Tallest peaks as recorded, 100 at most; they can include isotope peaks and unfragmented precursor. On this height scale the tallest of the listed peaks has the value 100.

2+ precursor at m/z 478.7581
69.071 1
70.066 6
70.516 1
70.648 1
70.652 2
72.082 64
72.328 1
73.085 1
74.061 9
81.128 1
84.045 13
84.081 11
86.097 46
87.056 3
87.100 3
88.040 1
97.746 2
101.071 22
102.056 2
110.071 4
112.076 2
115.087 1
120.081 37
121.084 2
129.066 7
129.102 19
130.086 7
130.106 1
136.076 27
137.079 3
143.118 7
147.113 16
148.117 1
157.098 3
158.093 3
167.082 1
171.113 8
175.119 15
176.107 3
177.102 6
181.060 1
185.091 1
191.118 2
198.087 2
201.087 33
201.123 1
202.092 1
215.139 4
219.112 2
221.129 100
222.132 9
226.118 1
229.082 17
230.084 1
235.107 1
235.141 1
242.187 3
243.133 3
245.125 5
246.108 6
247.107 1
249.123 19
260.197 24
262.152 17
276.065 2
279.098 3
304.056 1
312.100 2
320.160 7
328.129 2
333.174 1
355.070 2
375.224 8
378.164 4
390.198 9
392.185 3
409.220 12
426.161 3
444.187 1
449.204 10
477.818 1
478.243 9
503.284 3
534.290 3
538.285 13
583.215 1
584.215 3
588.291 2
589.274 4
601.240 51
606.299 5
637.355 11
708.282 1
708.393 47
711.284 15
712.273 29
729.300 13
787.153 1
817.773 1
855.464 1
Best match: TFAVYDLK [confident]
Modified residues: none
Elemental formula: C46H69N9O13
Matched intensity: 58%
Order not shown by the fragments: none
Ions assigned:
- 147.113: y1
- 260.197: y2
- 375.224: y3
- 538.285: y4
- 637.355: y5
- 708.393: y6
- 855.464: y7
- 249.123: b2
- 320.160: b3
- 129.102: y1-H2O
- 130.086: y1-NH3
- 242.187: y2-H2O
- 74.061: a1
- 221.129: a2
- 143.118: int. AV-CO
- 171.113: int. AV
- 191.118: int. FA-CO
- 219.112: int. FA
- 279.098: int. YD
- 378.164: int. VYD
- 449.204: int. AVYD
- 72.082: Imm-V
- 84.081: Imm-K-NH3
- 86.097: Imm-L/I
- 88.040: Imm-D
- 120.081: Imm-F
- 136.076: Imm-Y
- 73.085: Imm-V+i
- 87.100: Imm-L/I+i
- 121.084: Imm-F+i
- 130.106: y1-H2O+i
- 137.079: Imm-Y+i
- 148.117: y1+i
- 222.132: a2+i

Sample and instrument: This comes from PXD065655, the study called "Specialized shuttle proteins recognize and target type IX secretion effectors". The origin of the sample is Flavobacterium johnsoniae. Cells cross-linked with DSSO, lysed in DDM, anti-GFP agarose pull-down, short SDS-PAGE stacking, in-gel trypsin digest; nanoLC C18 50 cm, Q Exactive Plus, data-dependent top-10 HCD, label-free quantification. Sample details: strain: CJ1827 (streptomycin-resistant derivative of ATCC 17061); material: cell lysate; medium: Casitone Yeast Extract (CYE); extract: anti-GFP co-immunoprecipitation after DSSO cross-linking. Proteins were proteolysed with trypsin. Analysis was carried out on Q Exactive Plus. Fragment m/z values are singly charged equivalents where a charge could be assigned, and as recorded otherwise.